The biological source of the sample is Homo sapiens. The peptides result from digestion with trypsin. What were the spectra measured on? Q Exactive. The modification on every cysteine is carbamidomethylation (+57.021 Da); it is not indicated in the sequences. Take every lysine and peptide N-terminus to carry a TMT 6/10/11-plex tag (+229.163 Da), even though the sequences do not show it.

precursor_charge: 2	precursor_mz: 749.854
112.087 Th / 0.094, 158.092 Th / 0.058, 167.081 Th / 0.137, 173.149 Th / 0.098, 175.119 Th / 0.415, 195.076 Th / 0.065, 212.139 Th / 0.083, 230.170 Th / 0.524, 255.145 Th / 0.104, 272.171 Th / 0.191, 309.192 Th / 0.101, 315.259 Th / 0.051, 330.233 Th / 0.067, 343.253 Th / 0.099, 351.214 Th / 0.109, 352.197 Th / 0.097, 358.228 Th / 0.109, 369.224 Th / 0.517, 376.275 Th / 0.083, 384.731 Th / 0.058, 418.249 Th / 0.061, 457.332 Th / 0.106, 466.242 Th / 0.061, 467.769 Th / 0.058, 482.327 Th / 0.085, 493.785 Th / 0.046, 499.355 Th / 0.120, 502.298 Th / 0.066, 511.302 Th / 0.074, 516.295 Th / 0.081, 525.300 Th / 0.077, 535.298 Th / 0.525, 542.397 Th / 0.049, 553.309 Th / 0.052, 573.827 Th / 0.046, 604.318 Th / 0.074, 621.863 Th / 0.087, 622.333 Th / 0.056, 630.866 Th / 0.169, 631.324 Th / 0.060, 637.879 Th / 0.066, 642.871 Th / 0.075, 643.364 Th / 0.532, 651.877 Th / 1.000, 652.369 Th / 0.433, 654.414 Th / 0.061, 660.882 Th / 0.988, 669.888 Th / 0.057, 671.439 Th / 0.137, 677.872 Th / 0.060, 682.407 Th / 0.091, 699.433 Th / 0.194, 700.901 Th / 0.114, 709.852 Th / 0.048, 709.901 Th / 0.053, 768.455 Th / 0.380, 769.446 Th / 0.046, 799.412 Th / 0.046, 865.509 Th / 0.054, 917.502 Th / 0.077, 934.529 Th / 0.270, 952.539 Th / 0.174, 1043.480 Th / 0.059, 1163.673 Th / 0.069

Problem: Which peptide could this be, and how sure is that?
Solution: LRAES[Phospho]PS[Phospho]PPR, 0.99

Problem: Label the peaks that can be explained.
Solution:
112.087 imm. R-NH3
158.092 y1-NH3
175.119 y1
230.170 tag ion
255.145 y2-NH3
272.171 y2
315.259 a1
343.253 b1
351.214 y3-H2O
352.197 y3-NH3
369.224 y3
384.731 b5-H3PO4^2
482.327 b2-NH3
499.355 b2
535.298 y5-H3PO4
542.397 a3
671.439 a4
682.407 b4-NH3
699.433 b4
768.455 b5-H3PO4
865.509 b6-H3PO4

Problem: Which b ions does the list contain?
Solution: b1, b2 and b4.

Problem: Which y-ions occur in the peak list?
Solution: y1, y2 and y3.

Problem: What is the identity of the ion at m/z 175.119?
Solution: The peak at m/z 175.119 is assigned to y1, which represents the last residue (R), charge 1+.